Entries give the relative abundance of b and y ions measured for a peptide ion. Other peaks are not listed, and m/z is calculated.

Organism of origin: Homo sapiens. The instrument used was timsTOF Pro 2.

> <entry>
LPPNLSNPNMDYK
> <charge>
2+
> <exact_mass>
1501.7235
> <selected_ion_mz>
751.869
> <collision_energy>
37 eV
Peak m/z;rel. int.;Annotation
968.414;1.00;y8
767.339;0.98;y6
535.324;0.88;b5
425.203;0.87;y3
622.356;0.63;b6
947.495;0.61;b9
736.399;0.60;b7
1292.594;0.50;y11
556.244;0.42;y4
881.382;0.33;y7
//

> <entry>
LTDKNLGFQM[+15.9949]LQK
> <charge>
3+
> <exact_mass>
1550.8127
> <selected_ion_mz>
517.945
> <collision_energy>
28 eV
Peak m/z;rel. int.;Annotation
663.349;1.00;y5
611.834;0.91;y10++
509.272;0.89;b9++
980.523;0.72;y8
330.166;0.71;b3
685.388;0.70;b6
889.478;0.69;b8
719.872;0.63;y12++
547.787;0.63;y9++
405.713;0.60;y6++
867.439;0.54;y7
535.291;0.49;y4
572.304;0.48;b5
742.409;0.43;b7
1017.536;0.25;b9
//

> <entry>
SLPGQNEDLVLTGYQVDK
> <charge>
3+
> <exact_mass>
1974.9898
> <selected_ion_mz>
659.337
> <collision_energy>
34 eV
Peak m/z;rel. int.;Annotation
810.399;1.00;y7
361.208;0.52;y3
652.330;0.48;y5
709.352;0.45;y6
888.444;0.40;y16++
841.369;0.39;b8
462.245;0.38;y8++
1053.521;0.38;b10
923.483;0.37;y8
1022.552;0.28;y9
489.267;0.27;y4
811.407;0.27;y14++
726.342;0.23;b7
954.453;0.19;b9
//

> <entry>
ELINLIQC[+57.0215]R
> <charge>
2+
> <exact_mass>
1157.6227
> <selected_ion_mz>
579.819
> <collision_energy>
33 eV
Peak m/z;rel. int.;Annotation
576.292;1.00;y4
356.218;0.48;b3
583.345;0.41;b5
803.419;0.40;y6
335.150;0.39;y2
470.261;0.34;b4
689.376;0.30;y5
916.503;0.28;y7
463.208;0.21;y3
1029.587;0.15;y8
243.134;0.11;b2
//

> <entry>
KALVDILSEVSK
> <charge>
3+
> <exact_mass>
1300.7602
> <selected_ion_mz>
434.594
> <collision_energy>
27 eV
Peak m/z;rel. int.;Annotation
462.256;1.00;y4
549.288;1.00;y5
527.319;0.87;b5
412.292;0.61;b4
775.456;0.58;y7
333.213;0.56;y3
662.372;0.43;y6
640.403;0.42;b6
890.483;0.41;y8
//

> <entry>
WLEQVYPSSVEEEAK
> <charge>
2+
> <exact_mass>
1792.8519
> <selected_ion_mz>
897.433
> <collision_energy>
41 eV
Peak m/z;rel. int.;Annotation
975.463;1.00;y9
704.346;0.45;y6
819.404;0.36;b6
1237.595;0.34;y11
557.272;0.34;b4
429.213;0.31;b3
1138.526;0.31;y10
656.340;0.28;b5
878.410;0.27;y8
791.378;0.25;y7
//

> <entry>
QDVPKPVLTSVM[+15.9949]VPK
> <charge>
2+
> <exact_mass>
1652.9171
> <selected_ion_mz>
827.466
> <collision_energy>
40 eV
Peak m/z;rel. int.;Annotation
343.161;1.00;b3
343.234;0.96;y3
676.370;0.85;y6
490.269;0.82;y4
665.362;0.77;b6
1086.623;0.75;y10
568.309;0.65;b5
589.338;0.61;y5
244.166;0.59;y2
1410.766;0.55;b13
978.562;0.55;b9
764.430;0.49;b7
877.514;0.44;b8
1311.771;0.25;y12
//

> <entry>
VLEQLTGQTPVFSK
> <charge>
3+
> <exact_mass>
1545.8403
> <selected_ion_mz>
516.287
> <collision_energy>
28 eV
Peak m/z;rel. int.;Annotation
470.261;1.00;b4
339.695;0.85;y6++
381.213;0.81;y3
667.851;0.78;y12++
234.145;0.65;y2
678.382;0.55;y6
583.345;0.55;b5
577.334;0.52;y5
724.393;0.52;y13++
480.282;0.50;y4
869.473;0.17;b8
//

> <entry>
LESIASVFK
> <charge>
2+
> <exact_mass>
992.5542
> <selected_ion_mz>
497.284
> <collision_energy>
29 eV
Peak m/z;rel. int.;Annotation
751.435;1.00;y7
551.319;0.52;y5
393.250;0.35;y3
243.134;0.34;b2
880.477;0.30;y8
480.282;0.29;y4
294.181;0.29;y2
664.403;0.27;y6
330.166;0.25;b3
443.250;0.22;b4
601.319;0.17;b6
//

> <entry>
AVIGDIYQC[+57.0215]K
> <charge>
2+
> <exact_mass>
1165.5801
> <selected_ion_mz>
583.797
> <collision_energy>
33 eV
Peak m/z;rel. int.;Annotation
883.398;1.00;y7
341.218;0.97;b4
598.265;0.82;y4
569.329;0.77;b6
860.451;0.77;b8
826.376;0.73;y6
1020.482;0.51;b9
996.482;0.39;y8
307.143;0.32;y2
711.349;0.23;y5
732.393;0.22;b7
//

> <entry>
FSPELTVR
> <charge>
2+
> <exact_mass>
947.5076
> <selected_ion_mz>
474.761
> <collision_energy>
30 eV
Peak m/z;rel. int.;Annotation
714.414;1.00;y6
375.235;0.93;y3
488.319;0.92;y4
274.187;0.91;y2
801.446;0.47;y7
675.335;0.43;b6
617.362;0.14;y5
//

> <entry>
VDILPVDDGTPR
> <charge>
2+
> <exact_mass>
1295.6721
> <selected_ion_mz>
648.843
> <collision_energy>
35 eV
Peak m/z;rel. int.;Annotation
856.416;1.00;y8
328.187;0.60;b3
430.241;0.43;y4
969.500;0.36;y9
759.363;0.31;y7
660.295;0.29;y6
272.172;0.19;y2
441.271;0.18;b4
215.103;0.18;b2
545.268;0.16;y5
1082.584;0.13;y10
538.324;0.12;b5
1197.611;0.05;y11
//